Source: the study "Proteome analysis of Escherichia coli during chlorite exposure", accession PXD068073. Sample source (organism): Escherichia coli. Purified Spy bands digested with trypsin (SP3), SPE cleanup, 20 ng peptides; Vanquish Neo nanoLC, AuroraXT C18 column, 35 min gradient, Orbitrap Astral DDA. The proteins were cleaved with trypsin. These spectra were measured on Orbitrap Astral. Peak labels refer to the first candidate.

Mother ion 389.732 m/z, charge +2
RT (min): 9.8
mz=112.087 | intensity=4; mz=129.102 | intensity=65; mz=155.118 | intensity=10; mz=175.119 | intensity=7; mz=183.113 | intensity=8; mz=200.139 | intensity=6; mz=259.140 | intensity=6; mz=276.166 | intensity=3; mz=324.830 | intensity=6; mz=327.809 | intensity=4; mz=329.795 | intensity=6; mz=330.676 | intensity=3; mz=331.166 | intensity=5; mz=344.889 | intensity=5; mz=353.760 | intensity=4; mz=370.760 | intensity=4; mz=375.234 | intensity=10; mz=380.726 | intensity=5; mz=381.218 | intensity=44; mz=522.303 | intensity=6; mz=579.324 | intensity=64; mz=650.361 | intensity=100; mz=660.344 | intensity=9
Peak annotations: R-NH3 immonium 112.087, y1+ 175.119, b2-NH3+ 183.113, b2+ 200.139, y2-NH3+ 259.140, y2+ 276.166, y3+ 375.234, precursor-H2O++ 380.726, precursor-NH3++ 381.218, y4+ 522.303, y5+ 579.324, y6+ 650.361
Sequence: KAGFVTR
Probability: 0.99
Chemical formula: C35H59N11O9
Matched intensity: 68%
Bond coverage: 6 of 6
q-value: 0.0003
Precursor neutral mass: 777.449 Da